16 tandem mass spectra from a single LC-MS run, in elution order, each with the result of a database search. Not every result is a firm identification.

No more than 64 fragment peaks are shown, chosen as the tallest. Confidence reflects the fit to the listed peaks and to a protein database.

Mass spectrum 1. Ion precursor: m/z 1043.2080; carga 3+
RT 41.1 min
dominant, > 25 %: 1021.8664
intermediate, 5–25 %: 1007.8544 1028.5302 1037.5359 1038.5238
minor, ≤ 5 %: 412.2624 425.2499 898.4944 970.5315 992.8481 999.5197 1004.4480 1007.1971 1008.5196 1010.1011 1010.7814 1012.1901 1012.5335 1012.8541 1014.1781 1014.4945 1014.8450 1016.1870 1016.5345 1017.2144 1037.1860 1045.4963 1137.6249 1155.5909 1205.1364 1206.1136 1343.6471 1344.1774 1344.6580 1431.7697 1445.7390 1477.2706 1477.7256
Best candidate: VM(ox)STQRVANTSTQTMGPR(me2)PAAAAAAATPAVR
Confidence in the match: long shot, 30%
Neutral mass: 3126.602 Da
Assigned peaks:
425.2499,y4-NH3
898.4944,y10
1012.5335,y21^2
1021.8664,precursor-CH4SO^3
1037.1860,precursor-H2O^3
1037.5359,precursor-NH3^3
1137.6249,y13
1155.5909,y24^2
1205.1364,y25^2
1343.6471,b27^2
1477.2706,b30^2

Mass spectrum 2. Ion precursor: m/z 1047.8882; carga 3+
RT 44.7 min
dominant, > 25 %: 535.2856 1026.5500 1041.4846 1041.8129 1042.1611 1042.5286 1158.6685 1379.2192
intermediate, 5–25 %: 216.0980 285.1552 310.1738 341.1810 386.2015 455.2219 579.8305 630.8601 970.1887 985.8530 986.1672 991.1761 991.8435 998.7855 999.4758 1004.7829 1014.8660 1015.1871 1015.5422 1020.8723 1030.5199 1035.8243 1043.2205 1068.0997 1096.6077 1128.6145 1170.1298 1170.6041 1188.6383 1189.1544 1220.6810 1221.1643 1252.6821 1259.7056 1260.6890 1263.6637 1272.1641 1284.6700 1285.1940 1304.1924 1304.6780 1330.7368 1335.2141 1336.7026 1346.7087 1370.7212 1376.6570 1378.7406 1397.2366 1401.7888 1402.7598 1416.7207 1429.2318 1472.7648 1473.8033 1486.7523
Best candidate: VANTSTQTM(ox)GPR(me2)PAAAAAAATPAVRTVPQYK
Confidence in the match: long shot, 35%
Neutral mass: 3140.643 Da
Assigned peaks:
285.1552,b3
310.1738,y2
341.1810,internal AATP
386.2015,b4
455.2219,b5-H2O
535.2856,y4
579.8305,y10^2
991.1761,y29^3
1014.8660,y30^3
1026.5500,precursor-CH4SO^3
1068.0997,y21^2
1096.6077,y22^2
1158.6685,y10
1170.1298,y23^2
1220.6810,y24^2
1252.6821,y25-CH4SO^2
1259.7056,y11
1284.6700,y25^2
1304.1924,b27^2
1330.7368,y12
1335.2141,y26^2
1378.7406,y27^2
1401.7888,y13
1416.7207,b29^2
1429.2318,y28^2

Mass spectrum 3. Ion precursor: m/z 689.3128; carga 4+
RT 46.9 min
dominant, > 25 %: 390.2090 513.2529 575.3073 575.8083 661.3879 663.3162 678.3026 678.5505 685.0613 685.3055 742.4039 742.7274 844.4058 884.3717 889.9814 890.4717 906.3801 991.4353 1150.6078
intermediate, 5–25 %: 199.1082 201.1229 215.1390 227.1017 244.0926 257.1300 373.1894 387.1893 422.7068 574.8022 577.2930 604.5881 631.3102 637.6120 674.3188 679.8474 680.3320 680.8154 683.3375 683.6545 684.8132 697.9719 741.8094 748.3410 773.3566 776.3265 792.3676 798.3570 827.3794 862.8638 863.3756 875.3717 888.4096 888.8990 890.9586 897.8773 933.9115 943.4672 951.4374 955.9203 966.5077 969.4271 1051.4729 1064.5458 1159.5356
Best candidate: no reliable match
Neutral mass: 2753.222 Da

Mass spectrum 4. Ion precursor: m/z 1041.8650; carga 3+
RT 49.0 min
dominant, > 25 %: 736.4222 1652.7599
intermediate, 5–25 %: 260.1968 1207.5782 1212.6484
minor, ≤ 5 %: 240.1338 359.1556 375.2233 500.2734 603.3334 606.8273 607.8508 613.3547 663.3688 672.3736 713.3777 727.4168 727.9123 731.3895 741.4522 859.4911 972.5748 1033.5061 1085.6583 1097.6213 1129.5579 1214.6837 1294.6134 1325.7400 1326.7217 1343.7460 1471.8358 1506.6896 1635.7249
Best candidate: unidentified
Neutral mass: 3122.573 Da

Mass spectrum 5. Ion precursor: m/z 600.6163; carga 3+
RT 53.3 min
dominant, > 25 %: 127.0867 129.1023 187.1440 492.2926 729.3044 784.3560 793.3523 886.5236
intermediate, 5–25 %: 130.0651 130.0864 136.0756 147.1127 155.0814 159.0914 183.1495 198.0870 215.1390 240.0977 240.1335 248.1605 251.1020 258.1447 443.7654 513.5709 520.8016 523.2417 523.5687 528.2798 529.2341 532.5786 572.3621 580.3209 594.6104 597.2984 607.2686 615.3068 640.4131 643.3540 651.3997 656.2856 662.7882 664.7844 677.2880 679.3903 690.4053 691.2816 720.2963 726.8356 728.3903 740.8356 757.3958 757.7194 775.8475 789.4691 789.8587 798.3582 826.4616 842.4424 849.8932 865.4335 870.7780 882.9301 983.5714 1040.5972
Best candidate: TLKEDSTQEAAVLNGVS + a calcium ion in place of two protons (+37.947 Da) (site open)
Confidence in the match: long shot, 25%
Neutral mass: 1798.827 Da
Assigned peaks:
187.1440,a2
215.1390,b2
529.2341,y15^3
594.6104,precursor-H2O^3
656.2856,b12^2
784.3560,y15-H2O^2
789.8587,b15-NH3^2
793.3523,y15^2
798.3582,b15^2
849.8932,y16^2

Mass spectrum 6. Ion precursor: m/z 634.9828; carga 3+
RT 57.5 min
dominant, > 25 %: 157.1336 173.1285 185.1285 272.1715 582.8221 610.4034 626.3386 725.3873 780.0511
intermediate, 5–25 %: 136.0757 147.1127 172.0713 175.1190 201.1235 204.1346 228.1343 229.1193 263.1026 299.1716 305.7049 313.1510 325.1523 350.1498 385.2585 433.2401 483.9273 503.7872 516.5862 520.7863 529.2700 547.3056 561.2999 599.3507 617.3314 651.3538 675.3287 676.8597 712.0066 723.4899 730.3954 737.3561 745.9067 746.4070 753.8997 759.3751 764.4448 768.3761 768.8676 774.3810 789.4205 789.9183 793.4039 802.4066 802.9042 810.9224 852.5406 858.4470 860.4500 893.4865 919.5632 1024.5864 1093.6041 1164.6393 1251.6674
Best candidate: AINGPTSAS(ph)GDEIPKLPR
Confidence in the match: very likely, 95%
Mass error: +0.9 ppm; Backbone bonds with an ion: 11 of 17; Species: Mus musculus; Neutral mass: 1901.927 Da
Assigned peaks:
157.1336,a2
172.0713,internal NG
175.1190,y1
185.1285,b2
228.1343,internal IN
272.1715,y2
299.1716,b3
305.7049,y5^2
385.2585,y3
503.7872,y9-H2O^2
547.3056,y10-H3PO4^2
582.8221,y11-H3PO4^2
610.4034,y5
626.3386,y12-H3PO4^2
675.3287,y12^2
676.8597,y13-H3PO4^2
723.4899,y6
725.3873,y14-H3PO4^2
753.8997,y15-H3PO4^2
774.3810,y14^2
810.9224,y16-H3PO4^2
852.5406,y7
1024.5864,y9
1093.6041,y10-H3PO4
1164.6393,y11-H3PO4
1251.6674,y12-H3PO4

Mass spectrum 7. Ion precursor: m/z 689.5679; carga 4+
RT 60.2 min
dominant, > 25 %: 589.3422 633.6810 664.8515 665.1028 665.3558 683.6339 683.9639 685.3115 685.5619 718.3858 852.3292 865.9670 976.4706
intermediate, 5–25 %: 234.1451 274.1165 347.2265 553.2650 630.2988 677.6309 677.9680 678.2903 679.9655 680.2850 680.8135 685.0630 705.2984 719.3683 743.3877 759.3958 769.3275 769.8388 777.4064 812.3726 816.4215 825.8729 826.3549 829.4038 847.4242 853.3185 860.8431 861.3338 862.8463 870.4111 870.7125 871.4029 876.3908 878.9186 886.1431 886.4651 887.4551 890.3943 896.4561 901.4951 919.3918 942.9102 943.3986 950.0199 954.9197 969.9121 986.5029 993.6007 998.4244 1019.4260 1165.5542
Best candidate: KMQQNIQELEEQLEEEESARQK and a calcium ion in place of two protons (+37.947 Da), position not fixed by the fragments
Confidence in the match: very likely, 90%
Species: Mus musculus; Neutral mass: 2754.242 Da
Assigned peaks:
553.2650,y9^2
589.3422,y5
630.2988,b5
685.0630,precursor-H2O^4
685.3115,precursor-NH3^4
685.5619,precursor-NH3^4 isotope
705.2984,b11^2
718.3858,y6
743.3877,b6
769.3275,b12^2
825.8729,b13^2
829.4038,y7-H2O
847.4242,y7
876.3908,y21^3
890.3943,b14^2
942.9102,y15^2
954.9197,b15^2
976.4706,y8
998.4244,y16-NH3^2
1019.4260,b16^2

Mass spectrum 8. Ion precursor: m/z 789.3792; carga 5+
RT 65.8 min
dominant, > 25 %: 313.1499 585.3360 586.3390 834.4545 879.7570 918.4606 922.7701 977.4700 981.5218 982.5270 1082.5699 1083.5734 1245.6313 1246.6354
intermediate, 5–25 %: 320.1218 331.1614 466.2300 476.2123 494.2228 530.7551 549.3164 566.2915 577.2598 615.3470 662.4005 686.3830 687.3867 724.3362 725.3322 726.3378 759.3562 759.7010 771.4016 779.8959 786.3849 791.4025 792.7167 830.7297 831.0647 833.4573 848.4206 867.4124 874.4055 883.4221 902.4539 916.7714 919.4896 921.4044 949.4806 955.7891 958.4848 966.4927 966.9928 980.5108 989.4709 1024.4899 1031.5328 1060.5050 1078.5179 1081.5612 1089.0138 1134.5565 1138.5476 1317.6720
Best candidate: YLRSVGDGETVEFDVVEGEKGAEAANVTGPGGVPVQGSK with a calcium ion in place of two protons (+37.947 Da) (unlocalised)
Confidence in the match: toss-up, 40%
Neutral mass: 3941.860 Da
Assigned peaks:
313.1499,internal TGPG
530.7551,b10-H2O^2
615.3470,y6
726.3378,y23^3
759.3562,y24^3
791.4025,b7
830.7297,y26^3
831.0647,y26^3 isotope
848.4206,b8
867.4124,y19^2
879.7570,y27^3
922.7701,y28^3
955.7891,y29^3
977.4700,b9
982.5270,y11
989.4709,y30^3
1024.4899,y22^2
1060.5050,b10-H2O
1078.5179,b10
1083.5734,y12
1089.0138,y23^2
1138.5476,y24^2

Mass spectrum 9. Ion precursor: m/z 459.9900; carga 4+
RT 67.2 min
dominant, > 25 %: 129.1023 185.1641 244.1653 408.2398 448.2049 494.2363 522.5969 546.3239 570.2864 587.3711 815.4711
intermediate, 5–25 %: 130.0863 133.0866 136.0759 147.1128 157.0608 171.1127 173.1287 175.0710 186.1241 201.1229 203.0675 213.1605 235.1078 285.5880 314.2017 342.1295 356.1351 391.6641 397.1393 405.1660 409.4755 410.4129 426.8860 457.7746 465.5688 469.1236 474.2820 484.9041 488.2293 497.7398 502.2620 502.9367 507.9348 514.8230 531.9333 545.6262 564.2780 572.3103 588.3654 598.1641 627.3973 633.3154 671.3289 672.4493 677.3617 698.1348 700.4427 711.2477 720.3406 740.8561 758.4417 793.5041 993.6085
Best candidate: SDIDEIVLVGGSTRIPK and a calcium ion in place of two protons (+37.947 Da), position not fixed by the fragments
Confidence in the match: very likely, 90%
Species: Mus musculus; Neutral mass: 1835.931 Da
Assigned peaks:
129.1023,y1-H2O
130.0863,y1-NH3
147.1128,y1
175.0710,a2
203.0675,b2
244.1653,y2
408.2398,y8^2
409.4755,y15^4
457.7746,y9^2
469.1236,b4
507.9348,y14^3
545.6262,y15^3
598.1641,b5
711.2477,b6
740.8561,b14^2
758.4417,y7
815.4711,y8

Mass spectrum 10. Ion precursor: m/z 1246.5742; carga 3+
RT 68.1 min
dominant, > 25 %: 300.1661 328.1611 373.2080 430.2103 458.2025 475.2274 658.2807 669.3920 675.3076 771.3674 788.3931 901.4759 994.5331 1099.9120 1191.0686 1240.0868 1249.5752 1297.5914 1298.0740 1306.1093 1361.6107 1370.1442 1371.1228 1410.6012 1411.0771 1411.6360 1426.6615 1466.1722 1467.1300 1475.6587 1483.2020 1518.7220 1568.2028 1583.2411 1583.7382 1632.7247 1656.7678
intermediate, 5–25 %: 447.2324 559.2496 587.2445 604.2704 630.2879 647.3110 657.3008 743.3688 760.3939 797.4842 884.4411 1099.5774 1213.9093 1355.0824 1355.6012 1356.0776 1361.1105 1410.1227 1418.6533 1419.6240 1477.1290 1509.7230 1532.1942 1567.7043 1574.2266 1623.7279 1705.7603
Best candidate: GGNVFEALIQDDS(ph)EEEEEEEENRVLKPAKPEK
Confidence in the match: very likely, 85%
Mass error: +0.4 ppm; Backbone bonds with an ion: 11 of 31; Species: Mus musculus; Neutral mass: 3736.701 Da
Assigned peaks:
300.1661,a4
328.1611,b4
373.2080,y3
447.2324,a5
458.2025,b5-NH3
475.2274,b5
587.2445,b6-NH3
604.2704,b6
647.3110,a7
657.3008,b7-H2O
658.2807,b7-NH3
669.3920,y6
675.3076,b7
760.3939,a8
771.3674,b8-NH3
788.3931,b8
797.4842,y7
884.4411,b9-NH3
901.4759,b9
1191.0686,y20-H3PO4^2
1213.9093,precursor-H3PO4^3
1297.5914,y21^2
1306.1093,y22-H3PO4^2
1355.0824,y22^2
1370.1442,y23-H3PO4^2
1410.1227,y23-H2O^2
1410.6012,y23-NH3^2
1426.6615,y24-H3PO4^2
1467.1300,y24-NH3^2
1475.6587,y24^2
1483.2020,y25-H3PO4^2
1518.7220,y26-H3PO4^2
1532.1942,y25^2
1567.7043,y26^2
1568.2028,y26^2 isotope
1583.2411,y27-H3PO4^2
1583.7382,y27-H3PO4^2 isotope
1623.7279,y27-NH3^2
1656.7678,y28-H3PO4^2
1705.7603,y28^2

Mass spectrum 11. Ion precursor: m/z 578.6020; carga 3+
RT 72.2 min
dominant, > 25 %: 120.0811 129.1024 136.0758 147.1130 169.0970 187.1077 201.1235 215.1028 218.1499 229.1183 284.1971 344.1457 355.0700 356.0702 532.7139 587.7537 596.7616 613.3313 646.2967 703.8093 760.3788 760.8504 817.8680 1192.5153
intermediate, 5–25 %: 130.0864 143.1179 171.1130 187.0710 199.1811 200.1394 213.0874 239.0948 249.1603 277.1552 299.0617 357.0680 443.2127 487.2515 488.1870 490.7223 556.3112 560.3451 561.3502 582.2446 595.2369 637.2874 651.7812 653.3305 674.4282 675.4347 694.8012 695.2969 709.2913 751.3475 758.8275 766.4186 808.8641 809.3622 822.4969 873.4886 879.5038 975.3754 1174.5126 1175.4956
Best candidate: VDIDVPDVNIEGPDAK plus a calcium ion in place of two protons (+37.947 Da), site not determined
Confidence in the match: very likely, 90%
Species: Mus musculus; Neutral mass: 1732.784 Da
Assigned peaks:
129.1024,y1-H2O
130.0864,y1-NH3
147.1130,y1
187.0710,internal EG
187.1077,a2
200.1394,y2-H2O
201.1235,y2-NH3
213.0874,internal PD
215.1028,b2
218.1499,y2
229.1183,internal DI
344.1457,internal DID
443.2127,b4
487.2515,y5
587.7537,y11-H2O^2
596.7616,y11^2
637.2874,y12-H2O^2
646.2967,y12^2
694.8012,y13-H2O^2
695.2969,y13-NH3^2
703.8093,y13^2
751.3475,y14-H2O^2
808.8641,y15-H2O^2
809.3622,y15-H2O^2 isotope
817.8680,y15^2
1174.5126,y11-H2O
1175.4956,y11-NH3
1192.5153,y11

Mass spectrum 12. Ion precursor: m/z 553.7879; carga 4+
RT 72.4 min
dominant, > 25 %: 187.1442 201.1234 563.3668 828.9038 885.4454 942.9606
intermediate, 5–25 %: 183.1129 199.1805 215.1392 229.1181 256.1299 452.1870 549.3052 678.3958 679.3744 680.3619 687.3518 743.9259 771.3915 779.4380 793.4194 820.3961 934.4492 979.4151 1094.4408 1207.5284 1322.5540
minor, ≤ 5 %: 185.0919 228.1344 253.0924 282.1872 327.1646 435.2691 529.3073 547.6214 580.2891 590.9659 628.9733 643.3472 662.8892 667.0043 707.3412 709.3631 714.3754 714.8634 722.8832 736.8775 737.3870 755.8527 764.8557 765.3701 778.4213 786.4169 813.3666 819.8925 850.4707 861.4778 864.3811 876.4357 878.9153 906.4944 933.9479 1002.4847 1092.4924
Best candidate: TLLDIDNTRM(diox)TLDDFRIK
Confidence in the match: very likely, 85%
Mass error: +0.9 ppm; Backbone bonds with an ion: 9 of 17; Species: Homo sapiens; Neutral mass: 2211.122 Da
Assigned peaks:
187.1442,a2
201.1234,internal LD-CO
215.1392,b2
229.1181,internal LD
282.1872,y4^2
563.3668,y4
628.9733,y15^3
678.3958,y5
714.3754,y11^2
771.3915,y12^2
793.4194,y6
819.8925,y13-H2O^2
820.3961,y13-NH3^2
828.9038,y13^2
876.4357,y14-H2O^2
885.4454,y14^2
933.9479,y15-H2O^2
934.4492,y15-NH3^2
942.9606,y15^2

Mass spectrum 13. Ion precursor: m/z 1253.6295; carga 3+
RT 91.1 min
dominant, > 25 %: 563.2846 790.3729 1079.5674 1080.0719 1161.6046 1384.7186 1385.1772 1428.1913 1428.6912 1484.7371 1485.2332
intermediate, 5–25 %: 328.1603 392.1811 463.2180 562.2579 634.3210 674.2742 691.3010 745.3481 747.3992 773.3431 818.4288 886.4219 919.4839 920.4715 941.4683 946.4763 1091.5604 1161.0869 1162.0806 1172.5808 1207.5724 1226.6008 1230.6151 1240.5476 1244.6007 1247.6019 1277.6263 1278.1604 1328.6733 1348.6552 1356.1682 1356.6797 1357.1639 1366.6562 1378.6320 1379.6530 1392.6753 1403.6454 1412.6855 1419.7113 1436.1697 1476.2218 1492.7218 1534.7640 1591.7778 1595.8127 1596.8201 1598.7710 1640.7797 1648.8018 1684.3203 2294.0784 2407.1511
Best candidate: DLYANNVLSGGTTMYPGIADRMQ(deam)KEITALAPSTMK
Confidence in the match: very likely, 90%
Mass error: +8.0 ppm; Backbone bonds with an ion: 17 of 34; Neutral mass: 3757.867 Da
Assigned peaks:
328.1603,internal NNV
392.1811,b3
463.2180,b4
563.2846,y5
634.3210,y6
674.2742,b6-NH3
691.3010,b6
747.3992,y7
773.3431,b7-NH3
790.3729,b7
818.4288,y8
886.4219,b8-NH3
919.4839,y9
946.4763,y17^2
1080.0719,y20^2
1161.6046,y11
1247.6019,precursor-H2O^3
1277.6263,y23^2
1356.6797,y25^2
1385.1772,y26^2
1419.7113,y27-H2O^2
1428.6912,y27^2
1476.2218,y28-H2O^2
1485.2332,y28^2
1534.7640,y29^2
1591.7778,y30^2
1598.7710,b30^2
1648.8018,y31^2
1684.3203,y32^2

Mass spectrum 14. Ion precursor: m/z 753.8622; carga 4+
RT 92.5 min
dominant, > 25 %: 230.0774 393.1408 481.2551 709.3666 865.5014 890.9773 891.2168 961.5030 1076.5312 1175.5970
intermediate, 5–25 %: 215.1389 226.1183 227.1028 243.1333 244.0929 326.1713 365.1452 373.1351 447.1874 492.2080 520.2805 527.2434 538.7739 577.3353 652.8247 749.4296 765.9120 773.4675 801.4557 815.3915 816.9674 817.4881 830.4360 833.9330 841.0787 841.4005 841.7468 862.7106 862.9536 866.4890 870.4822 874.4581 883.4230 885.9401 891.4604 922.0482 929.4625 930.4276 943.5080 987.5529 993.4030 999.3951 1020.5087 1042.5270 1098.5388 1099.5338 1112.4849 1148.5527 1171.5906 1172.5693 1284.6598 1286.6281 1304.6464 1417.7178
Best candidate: DNYVPEVSALDQEIIEVDPDTKEMLK with a sodium ion in place of a proton (+21.982 Da) (unlocalised)
Confidence in the match: very likely, 90%
Species: Mus musculus; Neutral mass: 3011.420 Da
Assigned peaks:
215.1389,internal EI-CO
227.1028,internal PE
230.0774,b2
243.1333,internal EI
326.1713,internal VPE
365.1452,a3
393.1408,b3
481.2551,y8^2
492.2080,b4
520.2805,y4
538.7739,y9^2
652.8247,y11^2
709.3666,y12^2
749.4296,y6
765.9120,y13^2
830.4360,y14^2
841.0787,y22^3
885.9401,y15-NH3^2
961.5030,y8
1076.5312,y9
1098.5388,y19^2
1175.5970,y10
1286.6281,y11-H2O
1304.6464,y11
1417.7178,y12

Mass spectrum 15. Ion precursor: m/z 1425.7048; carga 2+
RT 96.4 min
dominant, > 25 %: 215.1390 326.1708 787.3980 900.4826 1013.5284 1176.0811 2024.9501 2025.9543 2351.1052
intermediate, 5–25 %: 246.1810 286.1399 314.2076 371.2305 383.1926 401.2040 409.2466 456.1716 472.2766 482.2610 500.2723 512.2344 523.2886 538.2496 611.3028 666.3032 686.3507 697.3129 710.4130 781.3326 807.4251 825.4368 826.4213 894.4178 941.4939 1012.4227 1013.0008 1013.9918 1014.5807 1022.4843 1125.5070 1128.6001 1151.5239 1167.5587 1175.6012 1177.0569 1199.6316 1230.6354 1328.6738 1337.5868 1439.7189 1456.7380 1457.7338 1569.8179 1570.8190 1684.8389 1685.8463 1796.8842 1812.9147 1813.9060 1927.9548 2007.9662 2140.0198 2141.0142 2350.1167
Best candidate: TLVGEPLDPDQ(deam)DLQEADILTYNYVK
Confidence in the match: very likely, 85%
Close rivals: TLVGEPLDPDQDLQ(deam)EADILTYNYVK [long shot, 5%]
Too few site-determining ions to place the modification firmly.
Mass error: +3.2 ppm; Backbone bonds with an ion: 19 of 24; Species: Mus musculus; Neutral mass: 2849.395 Da
Assigned peaks, assuming the first:
215.1390,b2
246.1810,y2
286.1399,internal VGE
314.2076,b3
326.1708,internal PLD
371.2305,b4
383.1926,internal VGEP
409.2466,y3
472.2766,a5
482.2610,b5-H2O
500.2723,b5
523.2886,y4
538.2496,internal PLDPD
686.3507,y5
710.4130,b7
787.3980,y6
807.4251,b8-H2O
825.4368,b8
900.4826,y7
1128.6001,y9
1167.5587,y20-NH3^2
1176.0811,y20^2
1199.6316,y10
1328.6738,y11
1439.7189,y12-NH3
1456.7380,y12
1457.7338,y12 isotope
1569.8179,y13
1570.8190,y13 isotope
1684.8389,y14
1685.8463,y14 isotope
1796.8842,y15-NH3
1813.9060,y15
2007.9662,y17-H2O
2025.9543,y17
2141.0142,y18
2351.1052,y20

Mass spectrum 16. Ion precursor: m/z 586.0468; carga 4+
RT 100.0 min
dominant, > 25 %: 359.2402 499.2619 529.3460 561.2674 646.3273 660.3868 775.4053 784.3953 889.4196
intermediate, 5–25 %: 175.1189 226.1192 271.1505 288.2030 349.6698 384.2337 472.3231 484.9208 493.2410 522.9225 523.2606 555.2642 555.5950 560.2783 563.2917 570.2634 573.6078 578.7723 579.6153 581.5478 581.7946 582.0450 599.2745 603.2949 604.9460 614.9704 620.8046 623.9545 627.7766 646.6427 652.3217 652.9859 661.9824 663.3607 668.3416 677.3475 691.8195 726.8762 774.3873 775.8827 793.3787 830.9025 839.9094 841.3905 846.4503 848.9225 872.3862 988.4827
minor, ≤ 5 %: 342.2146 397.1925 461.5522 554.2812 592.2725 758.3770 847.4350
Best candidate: RNLDFQDVLDKLADMGIAIR + a calcium ion in place of two protons (+37.947 Da) (site open)
Confidence in the match: very likely, 90%
Species: Mus musculus; Neutral mass: 2340.158 Da
Assigned peaks:
175.1189,y1
271.1505,b2
288.2030,y2
342.2146,y3-NH3
359.2402,y3
384.2337,b3
461.5522,b11^3
472.3231,y4
484.9208,y13^3
499.2619,b4
522.9225,b13^3
523.2606,y14^3
529.3460,y5
561.2674,b14^3
581.5478,precursor-H2O^4
581.7946,precursor-NH3^4
582.0450,precursor-NH3^4 isotope
604.9460,b15^3
614.9704,y16^3
620.8046,y11^2
623.9545,b16^3
627.7766,b10^2
646.3273,b5
660.3868,y6
668.3416,y12-H2O^2
677.3475,y12^2
691.8195,b11^2
726.8762,y13^2
758.3770,y7-NH3
774.3873,b6
775.4053,y7
775.8827,y14-NH3^2
784.3953,y14^2
839.9094,y15-NH3^2
841.3905,b14^2
846.4503,y8
872.3862,b7-NH3
889.4196,b7
988.4827,b8

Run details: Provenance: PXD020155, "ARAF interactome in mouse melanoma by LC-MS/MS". The sample was prepared from Mus musculus. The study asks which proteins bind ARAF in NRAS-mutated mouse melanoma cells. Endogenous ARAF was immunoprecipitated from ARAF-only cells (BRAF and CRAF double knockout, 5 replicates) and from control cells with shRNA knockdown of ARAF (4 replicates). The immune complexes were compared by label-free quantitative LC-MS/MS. Sample conditions: strain: NRAS-mutated mouse melanoma cells; material: cultured melanoma cells; medium: HAM F-12 with 10% fetal bovine serum; extract: anti-ARAF immunoprecipitation, on-bead tryptic digest. enzyme=trypsin. Peptides were fragmented with HCD and the spectra were recorded on Q Exactive HF-X.